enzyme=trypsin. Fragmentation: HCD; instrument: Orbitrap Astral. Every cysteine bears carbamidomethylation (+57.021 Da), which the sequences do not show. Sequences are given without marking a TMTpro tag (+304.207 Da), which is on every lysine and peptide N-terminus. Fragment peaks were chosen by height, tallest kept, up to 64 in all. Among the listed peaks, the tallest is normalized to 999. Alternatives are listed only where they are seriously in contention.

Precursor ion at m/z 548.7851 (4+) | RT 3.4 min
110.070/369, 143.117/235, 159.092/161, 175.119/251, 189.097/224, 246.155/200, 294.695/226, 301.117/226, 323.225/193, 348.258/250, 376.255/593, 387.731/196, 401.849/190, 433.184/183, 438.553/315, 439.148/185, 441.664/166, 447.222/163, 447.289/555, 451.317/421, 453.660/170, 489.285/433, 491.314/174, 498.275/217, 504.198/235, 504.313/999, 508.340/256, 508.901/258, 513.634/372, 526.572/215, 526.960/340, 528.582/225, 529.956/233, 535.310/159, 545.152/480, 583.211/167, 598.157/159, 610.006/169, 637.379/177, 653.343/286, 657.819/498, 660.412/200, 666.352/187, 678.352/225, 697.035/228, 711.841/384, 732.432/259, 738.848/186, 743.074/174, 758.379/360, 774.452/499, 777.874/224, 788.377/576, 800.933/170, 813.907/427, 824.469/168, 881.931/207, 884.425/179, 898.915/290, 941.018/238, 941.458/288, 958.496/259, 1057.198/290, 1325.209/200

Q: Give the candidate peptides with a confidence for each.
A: {"AAGIDEQENWHEGK": "very strong"}

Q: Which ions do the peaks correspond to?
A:
451.317  y1
508.340  y2
637.379  y3
774.452  y4
387.731  y4(2+)
666.352  y8(2+)
788.377  y10(2+)
376.255  b1
447.289  b2
504.313  b3
732.432  b5
491.314  y2-17
657.819  y8-17(2+)
348.258  a1
110.070  immonium H
159.092  immonium W

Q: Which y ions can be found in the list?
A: y1, y2, y3, y4, y8 and y10.

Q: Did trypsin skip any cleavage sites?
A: No, none.

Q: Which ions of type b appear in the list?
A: b1, b2, b3 and b5.